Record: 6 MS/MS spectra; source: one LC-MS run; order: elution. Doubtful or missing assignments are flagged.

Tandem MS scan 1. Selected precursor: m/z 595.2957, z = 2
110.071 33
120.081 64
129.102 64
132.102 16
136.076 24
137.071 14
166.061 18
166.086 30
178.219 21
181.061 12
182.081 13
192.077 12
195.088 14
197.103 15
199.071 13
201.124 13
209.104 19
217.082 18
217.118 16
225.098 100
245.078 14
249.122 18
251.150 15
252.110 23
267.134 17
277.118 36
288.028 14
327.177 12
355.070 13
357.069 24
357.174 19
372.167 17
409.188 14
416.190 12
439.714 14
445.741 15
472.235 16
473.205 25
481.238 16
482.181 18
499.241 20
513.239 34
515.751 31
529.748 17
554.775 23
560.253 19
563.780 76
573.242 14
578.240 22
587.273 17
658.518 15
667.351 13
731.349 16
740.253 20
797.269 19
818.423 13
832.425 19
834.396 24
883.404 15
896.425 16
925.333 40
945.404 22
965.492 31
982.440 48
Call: SHFNSKDELI - 0.75; alternatively other - 0.25
Peak labels:
H immonium: 110.07
F immonium: 120.08
y1: 132.10
a2: 197.10
b2: 225.10
b3: 372.17
b8^2: 473.21
b9^2: 529.75
b5: 573.24
y7: 818.42
b8: 945.40
y8: 965.49

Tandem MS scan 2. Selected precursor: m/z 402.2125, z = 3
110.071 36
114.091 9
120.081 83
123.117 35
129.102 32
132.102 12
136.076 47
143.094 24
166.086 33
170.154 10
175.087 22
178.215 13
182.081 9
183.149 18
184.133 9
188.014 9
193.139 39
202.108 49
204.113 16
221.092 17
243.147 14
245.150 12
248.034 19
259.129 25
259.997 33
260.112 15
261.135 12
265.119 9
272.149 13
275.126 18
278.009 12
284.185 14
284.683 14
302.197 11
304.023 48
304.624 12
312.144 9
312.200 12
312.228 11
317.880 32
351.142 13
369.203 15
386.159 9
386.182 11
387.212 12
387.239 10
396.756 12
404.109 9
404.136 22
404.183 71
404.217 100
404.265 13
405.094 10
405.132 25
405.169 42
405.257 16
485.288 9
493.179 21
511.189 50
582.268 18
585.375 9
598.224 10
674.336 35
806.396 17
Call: no confident match

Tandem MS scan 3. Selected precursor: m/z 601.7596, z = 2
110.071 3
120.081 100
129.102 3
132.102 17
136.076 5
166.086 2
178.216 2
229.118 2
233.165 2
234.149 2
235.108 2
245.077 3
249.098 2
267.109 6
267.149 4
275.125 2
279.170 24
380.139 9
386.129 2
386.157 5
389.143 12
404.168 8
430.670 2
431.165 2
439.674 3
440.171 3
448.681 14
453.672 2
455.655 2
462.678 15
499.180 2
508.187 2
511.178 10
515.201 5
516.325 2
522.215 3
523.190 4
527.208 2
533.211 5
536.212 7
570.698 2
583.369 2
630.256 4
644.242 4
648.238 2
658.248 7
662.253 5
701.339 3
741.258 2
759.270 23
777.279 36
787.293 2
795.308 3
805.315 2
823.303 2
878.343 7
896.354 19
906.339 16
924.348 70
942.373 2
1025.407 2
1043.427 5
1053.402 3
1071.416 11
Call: EHHEEDFFL - 0.95
Modified residues: none
Monoisotopic mass: 1201.5040 Da
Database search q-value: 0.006
Peak labels:
H immonium: 110.07
F immonium: 120.08
y1: 132.10
int. ED: 245.08
b2-H2O: 249.10
b2: 267.11
int. HH: 275.13
y2: 279.17
b6-H2O^2: 380.14
b3-H2O: 386.16
b6^2: 389.14
b3: 404.17
b7-H2O^2: 453.67
b7^2: 462.68
int. HEED: 511.18
b4-H2O: 515.20
b8-H2O^2: 527.21
b4: 533.21
b8^2: 536.21
b5-H2O: 644.24
b5: 662.25
b6-H2O: 759.27
b6: 777.28
a7: 896.35
b7-H2O: 906.34
b7: 924.35
a8: 1043.43
b8-H2O: 1053.40
b8: 1071.42

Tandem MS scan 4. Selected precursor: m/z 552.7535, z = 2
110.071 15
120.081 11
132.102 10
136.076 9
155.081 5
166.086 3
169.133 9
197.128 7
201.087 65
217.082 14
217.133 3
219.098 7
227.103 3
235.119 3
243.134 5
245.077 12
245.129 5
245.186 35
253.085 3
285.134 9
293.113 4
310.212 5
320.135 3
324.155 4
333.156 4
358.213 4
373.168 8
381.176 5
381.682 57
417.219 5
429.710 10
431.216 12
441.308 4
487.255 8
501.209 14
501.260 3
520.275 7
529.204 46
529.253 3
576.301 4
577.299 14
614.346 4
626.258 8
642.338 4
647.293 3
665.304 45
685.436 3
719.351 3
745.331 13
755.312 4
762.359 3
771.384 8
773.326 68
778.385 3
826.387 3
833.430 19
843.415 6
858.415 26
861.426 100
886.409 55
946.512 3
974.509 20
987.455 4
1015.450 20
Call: DEFHPFIEA - 0.95
Modified residues: none
Monoisotopic mass: 1103.4924 Da
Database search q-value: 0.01
Peak labels:
H immonium: 110.07
F immonium: 120.08
y2-H2O: 201.09
a2: 217.08
y2: 219.10
b2: 245.08
int. PFI: 358.21
int. PFIE: 487.26
a4: 501.21
b4: 529.20
int. FHPF: 529.25
y5: 576.30
b5: 626.26
a6: 745.33
b6-H2O: 755.31
b6: 773.33
a7: 858.42
b7: 886.41
a8: 987.46
b8: 1015.45
Another precursor seems to contribute: FHGPPEPVLL, charge 2, m/z 553.31; its peaks: y1 132.10, y2 245.19, b2 285.13, y4 441.31, b6 665.30, b7 762.36, b8 861.43, b9 974.51

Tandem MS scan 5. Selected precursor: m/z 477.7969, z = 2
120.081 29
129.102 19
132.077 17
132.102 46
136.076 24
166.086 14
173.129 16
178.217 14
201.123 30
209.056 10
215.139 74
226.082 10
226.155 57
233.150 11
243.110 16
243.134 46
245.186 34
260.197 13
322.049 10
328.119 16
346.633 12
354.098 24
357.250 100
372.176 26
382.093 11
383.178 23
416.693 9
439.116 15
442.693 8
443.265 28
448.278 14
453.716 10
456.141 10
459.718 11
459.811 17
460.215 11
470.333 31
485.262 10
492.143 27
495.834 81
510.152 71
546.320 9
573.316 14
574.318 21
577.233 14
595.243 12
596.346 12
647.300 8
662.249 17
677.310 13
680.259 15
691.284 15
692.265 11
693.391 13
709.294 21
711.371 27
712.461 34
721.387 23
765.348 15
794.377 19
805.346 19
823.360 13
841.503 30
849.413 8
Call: LEEILPKL - 0.99
Modified residues: none
Monoisotopic mass: 953.5797 Da
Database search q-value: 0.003
Peak labels:
y1: 132.10
a2: 215.14
b2: 243.13
y2: 260.20
y3: 357.25
b3: 372.18
y4: 470.33
b4: 485.26
y6: 712.46
y7: 841.50

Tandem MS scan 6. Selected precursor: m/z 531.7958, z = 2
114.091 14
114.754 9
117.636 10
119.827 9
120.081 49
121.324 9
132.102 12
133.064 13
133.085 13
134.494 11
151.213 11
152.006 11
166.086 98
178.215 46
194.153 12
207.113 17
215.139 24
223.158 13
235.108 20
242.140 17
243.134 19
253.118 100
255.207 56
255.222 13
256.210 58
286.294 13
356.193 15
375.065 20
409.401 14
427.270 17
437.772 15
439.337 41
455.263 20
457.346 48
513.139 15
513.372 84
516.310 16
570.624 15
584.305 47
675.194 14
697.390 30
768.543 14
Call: LEVQNILSF - 0.90
Modified residues: none
Monoisotopic mass: 1061.5757 Da
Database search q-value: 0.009
Peak labels:
F immonium: 120.08
y1: 166.09
a2: 215.14
y2-H2O: 235.11
b2: 243.13
y2: 253.12
int. QNI: 356.19
int. VQNI: 455.26
b5: 584.31
b6: 697.39

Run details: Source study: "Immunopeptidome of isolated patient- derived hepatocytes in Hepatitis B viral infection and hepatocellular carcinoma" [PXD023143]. The sample comes from Homo sapiens. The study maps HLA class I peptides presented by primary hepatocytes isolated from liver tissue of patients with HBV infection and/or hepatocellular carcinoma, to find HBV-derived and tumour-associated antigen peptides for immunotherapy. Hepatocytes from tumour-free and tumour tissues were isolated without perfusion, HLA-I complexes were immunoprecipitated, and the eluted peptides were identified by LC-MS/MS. Recorded for this sample: extract: HLA-I bound peptides (immunoprecipitation). Note that the peptides were measured with no protease digestion. Acquisition: HCD on Orbitrap Fusion Lumos.